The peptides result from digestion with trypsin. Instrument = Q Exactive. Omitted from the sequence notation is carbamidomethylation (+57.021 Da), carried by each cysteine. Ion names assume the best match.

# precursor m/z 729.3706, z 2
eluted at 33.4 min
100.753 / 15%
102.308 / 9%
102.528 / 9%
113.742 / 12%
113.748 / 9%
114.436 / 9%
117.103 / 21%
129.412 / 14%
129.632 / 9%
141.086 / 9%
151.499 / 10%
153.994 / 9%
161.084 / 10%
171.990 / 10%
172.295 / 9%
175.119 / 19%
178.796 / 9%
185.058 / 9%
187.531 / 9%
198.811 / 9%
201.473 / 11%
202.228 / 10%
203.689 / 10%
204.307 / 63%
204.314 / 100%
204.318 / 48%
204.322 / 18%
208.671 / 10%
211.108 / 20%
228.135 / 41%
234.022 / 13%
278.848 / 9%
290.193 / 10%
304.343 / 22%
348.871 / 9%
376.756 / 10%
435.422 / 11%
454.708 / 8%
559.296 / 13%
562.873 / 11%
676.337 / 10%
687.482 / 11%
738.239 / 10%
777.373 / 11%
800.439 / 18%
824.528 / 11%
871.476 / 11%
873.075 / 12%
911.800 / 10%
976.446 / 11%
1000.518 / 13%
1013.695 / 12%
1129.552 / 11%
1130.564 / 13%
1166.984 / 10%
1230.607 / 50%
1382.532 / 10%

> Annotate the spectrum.
1230.607  y10
228.135  b2
211.108  b2-NH3
175.119  y1
800.439  y6
559.296  y4
1130.564  y9 13C
1000.518  y8
871.476  y7
1129.552  y9

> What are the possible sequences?
* VQTEEAQLQQQR (confidence 0.99)

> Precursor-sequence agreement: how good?
m/z (calc) = 729.3708; error = -0.3 ppm.